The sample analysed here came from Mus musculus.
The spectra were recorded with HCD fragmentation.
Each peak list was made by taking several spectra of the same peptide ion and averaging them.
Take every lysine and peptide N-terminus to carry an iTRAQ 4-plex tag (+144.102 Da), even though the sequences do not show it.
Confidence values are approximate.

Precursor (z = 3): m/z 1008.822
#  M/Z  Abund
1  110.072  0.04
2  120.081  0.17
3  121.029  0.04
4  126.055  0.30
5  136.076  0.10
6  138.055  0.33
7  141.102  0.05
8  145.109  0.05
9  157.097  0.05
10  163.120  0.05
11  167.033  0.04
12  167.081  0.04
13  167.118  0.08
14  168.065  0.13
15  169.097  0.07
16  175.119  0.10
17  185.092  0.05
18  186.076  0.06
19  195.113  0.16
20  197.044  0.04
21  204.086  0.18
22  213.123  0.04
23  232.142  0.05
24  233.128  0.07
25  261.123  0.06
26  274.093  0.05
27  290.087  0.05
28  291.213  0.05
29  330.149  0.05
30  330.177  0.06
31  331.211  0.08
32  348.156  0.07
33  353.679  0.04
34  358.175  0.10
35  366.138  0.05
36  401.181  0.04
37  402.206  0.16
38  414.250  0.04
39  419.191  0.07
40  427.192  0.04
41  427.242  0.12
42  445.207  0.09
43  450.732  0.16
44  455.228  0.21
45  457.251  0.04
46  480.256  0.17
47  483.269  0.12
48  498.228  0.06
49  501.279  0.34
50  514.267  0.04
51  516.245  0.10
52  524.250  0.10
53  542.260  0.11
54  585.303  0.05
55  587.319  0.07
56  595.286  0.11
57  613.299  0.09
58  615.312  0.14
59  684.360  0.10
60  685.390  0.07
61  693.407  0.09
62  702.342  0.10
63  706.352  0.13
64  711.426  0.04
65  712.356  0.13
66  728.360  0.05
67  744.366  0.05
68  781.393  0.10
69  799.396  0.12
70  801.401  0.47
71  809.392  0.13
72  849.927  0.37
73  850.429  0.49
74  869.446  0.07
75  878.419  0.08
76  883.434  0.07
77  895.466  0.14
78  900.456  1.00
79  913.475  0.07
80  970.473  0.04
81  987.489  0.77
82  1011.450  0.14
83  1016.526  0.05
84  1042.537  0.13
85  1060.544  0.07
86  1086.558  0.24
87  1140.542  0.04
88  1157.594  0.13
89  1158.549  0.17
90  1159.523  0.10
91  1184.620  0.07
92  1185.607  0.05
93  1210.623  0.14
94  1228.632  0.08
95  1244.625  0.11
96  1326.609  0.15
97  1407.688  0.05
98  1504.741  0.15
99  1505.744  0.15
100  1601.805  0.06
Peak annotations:
- 175.119: y1 +R
- 480.256: y4 +AFS
- 706.352: y6 +PE
- 353.679: y6^2
- 402.206: y7^2 +P
- 900.456: y8 +P
- 450.732: y8^2
- 987.489: y9 +S
- 1086.558: y10 +V
- 1157.594: y11 +A
- 1244.625: y12 +S
- 1407.688: y13 +Y
- 1504.741: y14 +P
- 1601.805: y15 +P
- 801.401: y15^2
- 849.927: y16^2 +P
- 232.142: b1 +S
- 331.211: b2 +V
- 809.392: b6
- 1011.450: b8 +SD
- 1326.609: b11 +FPA
- 883.434: y8-NH3
- 744.366: y14-NH3^2
- 414.250: b3-H2O
- 501.279: b4-H3PO4
- 878.419: b7-H2O
- 913.475: b8-H3PO4
- 1060.544: b9-H3PO4
- 1228.632: b11-H3PO4
- 781.393: a6
- 141.102: PA-CO internal
- 157.097: SP-CO internal
- 167.081: SP-H2O internal
- 167.118: PP-CO internal
- 169.097: PA internal
- 185.092: SP internal
- 195.113: PP internal
- 233.128: PY-CO internal
- 261.123: PY internal
- 330.149: PYS-H2O internal
- 348.156: PYS internal
- 358.175: PPY internal
- 419.191: PYSA internal
- 445.207: PPYS internal
- 455.228: PPPY internal
- 516.245: PPYSA internal
- 542.260: PPPYS internal
- 613.299: PPPYSA internal
- 615.312: PPYSAV internal
- 120.081: immonium F
- 136.076: immonium Y
- 145.109: whole tag
- 850.429: y16^2 iso1
- 1505.744: y14 iso1
Proposed peptide: SVTS[Phospho]PISDFPAPPPYSAVSPPPEAFSR, probability 0.80 / SVT[Phospho]SPISDFPAPPPYSAVSPPPEAFSR, probability 0.20
Source protein: Synaptopodin-2 (Synpo2, Q91YE8)
Taxon: Mus musculus